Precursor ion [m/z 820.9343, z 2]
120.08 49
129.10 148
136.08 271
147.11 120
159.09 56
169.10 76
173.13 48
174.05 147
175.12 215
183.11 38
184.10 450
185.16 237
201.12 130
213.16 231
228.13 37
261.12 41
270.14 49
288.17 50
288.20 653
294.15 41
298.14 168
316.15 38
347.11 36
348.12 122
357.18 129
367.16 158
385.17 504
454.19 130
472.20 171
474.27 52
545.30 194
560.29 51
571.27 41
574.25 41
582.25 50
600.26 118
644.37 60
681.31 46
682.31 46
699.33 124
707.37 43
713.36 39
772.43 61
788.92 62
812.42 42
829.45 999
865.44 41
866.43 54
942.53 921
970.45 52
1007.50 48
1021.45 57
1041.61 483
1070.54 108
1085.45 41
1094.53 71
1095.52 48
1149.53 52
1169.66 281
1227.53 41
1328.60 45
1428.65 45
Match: GADK[Succinyl]QVIGQVAADLR
Assignment confidence: strong
Mods: succinylation on K4; Calculated mass: 1639.8529 Da; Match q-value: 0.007; Measured neutral mass: 1639.854 Da
What each peak is:
* 175.12 = y1
* 185.16 = int. VI-CO
* 213.16 = int. VI
* 228.13 = int. QV
* 288.20 = y2
* 357.18 = int. K[Succinyl]Q
* 454.19 = b4-H2O
* 472.20 = b4
* 474.27 = y4
* 545.30 = y5
* 571.27 = int. DK[Succinyl]QV
* 582.25 = b5-H2O
* 600.26 = b5
* 644.37 = y6
* 681.31 = b6-H2O
* 699.33 = b6
* 772.43 = y7
* 812.42 = b7
* 829.45 = y8
* 942.53 = y9
* 1041.61 = y10
* 1169.66 = y11

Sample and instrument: The proteins had been digested by trypsin. MS/MS on Q Exactive HF, fragmentation by HCD.